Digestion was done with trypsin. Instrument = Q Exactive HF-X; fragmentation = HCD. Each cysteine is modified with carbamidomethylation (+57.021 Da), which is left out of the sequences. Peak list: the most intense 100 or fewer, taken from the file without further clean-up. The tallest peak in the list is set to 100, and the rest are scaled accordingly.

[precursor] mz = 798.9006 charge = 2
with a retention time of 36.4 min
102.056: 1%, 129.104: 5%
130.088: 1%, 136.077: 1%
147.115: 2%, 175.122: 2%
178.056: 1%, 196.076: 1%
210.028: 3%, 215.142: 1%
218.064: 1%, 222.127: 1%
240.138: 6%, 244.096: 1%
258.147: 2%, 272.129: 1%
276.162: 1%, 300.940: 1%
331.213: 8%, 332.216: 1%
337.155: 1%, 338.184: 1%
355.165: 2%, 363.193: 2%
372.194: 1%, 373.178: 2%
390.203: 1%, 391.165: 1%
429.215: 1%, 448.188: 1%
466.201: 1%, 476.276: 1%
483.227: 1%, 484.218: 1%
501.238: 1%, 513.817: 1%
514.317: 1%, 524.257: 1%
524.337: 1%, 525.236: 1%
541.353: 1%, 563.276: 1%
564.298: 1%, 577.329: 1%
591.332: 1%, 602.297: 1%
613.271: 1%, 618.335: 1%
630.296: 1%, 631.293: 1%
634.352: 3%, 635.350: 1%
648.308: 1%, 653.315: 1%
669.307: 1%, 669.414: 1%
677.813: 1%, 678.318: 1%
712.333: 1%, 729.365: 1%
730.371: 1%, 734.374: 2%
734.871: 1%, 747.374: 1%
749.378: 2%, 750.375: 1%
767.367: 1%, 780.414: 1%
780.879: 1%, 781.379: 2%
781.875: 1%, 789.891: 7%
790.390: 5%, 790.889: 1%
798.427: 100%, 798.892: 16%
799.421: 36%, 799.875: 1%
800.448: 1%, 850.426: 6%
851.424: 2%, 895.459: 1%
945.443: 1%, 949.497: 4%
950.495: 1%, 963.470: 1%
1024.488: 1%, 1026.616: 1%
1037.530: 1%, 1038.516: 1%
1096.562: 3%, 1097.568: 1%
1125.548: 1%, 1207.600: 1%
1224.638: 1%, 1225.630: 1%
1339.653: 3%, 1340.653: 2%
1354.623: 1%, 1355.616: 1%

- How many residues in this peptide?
  Residue count: 14.

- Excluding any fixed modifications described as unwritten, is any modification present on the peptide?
  No, nothing to report.

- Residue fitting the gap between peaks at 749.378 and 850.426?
  Peak-to-peak difference 101.048; matches threonine (T), residue mass 101.048.

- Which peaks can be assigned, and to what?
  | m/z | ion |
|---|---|
| 147.12 | y1 |
| 276.16 | y2 |
| 363.19 | y3 |
| 476.28 | y4 |
| 577.33 | y5 |
| 634.35 | y6 |
| 749.38 | y7 |
| 850.43 | y8 |
| 949.50 | y9 |
| 1096.56 | y10 |
| 1224.64 | y11 |
| 1339.65 | y12 |
| 734.37 | y13²⁺ |
| 258.15 | b2 |
| 373.18 | b3 |
| 501.24 | b4 |
| 648.31 | b5 |
| 747.37 | b6 |
| 129.10 | y1-H2O |
| 130.09 | y1-NH3 |
| 1207.60 | y11-NH3 |
| 240.14 | b2-H2O |
| 355.17 | b3-H2O |
| 483.23 | b4-H2O |
| 484.22 | b4-NH3 |
| 630.30 | b5-H2O |
| 729.37 | b6-H2O |
| 945.44 | b8-H2O |
| 102.06 | a1 |
| 789.89 | precursor-H2O²⁺ |
| 215.14 | internal TL |
| 244.10 | internal DQ |
| 372.19 | internal KDQ |
| 391.17 | internal DQF |
| 631.29 | b5-H2O+i |
| 635.35 | y6+i |
| 730.37 | b6-H2O+i |
| 734.87 | y13²⁺+i |
| 750.38 | y7+i |
| 790.39 | precursor-H2O²⁺+i |
| 790.89 | precursor-H2O²⁺+2i |
| 851.42 | y8+i |
| 950.50 | y9+i |
| 1097.57 | y10+i |
| 1340.65 | y12+i |

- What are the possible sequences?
  EKDQFVTDGTLSEK [near certain, 99%]

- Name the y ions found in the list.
  y1, y2, y3, y4, y5, y6, y7, y8, y9, y10, y11, y12 and y13.

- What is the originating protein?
  Uncharacterized protein (BTBSAS_80039, A0A1D2LHG5, Brochothrix thermosphacta), residues 134 to 147.

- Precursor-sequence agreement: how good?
  Theoretical m/z = 798.8912, thus error = +11.7 ppm.

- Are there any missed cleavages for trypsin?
  Uncut after K2; total 1.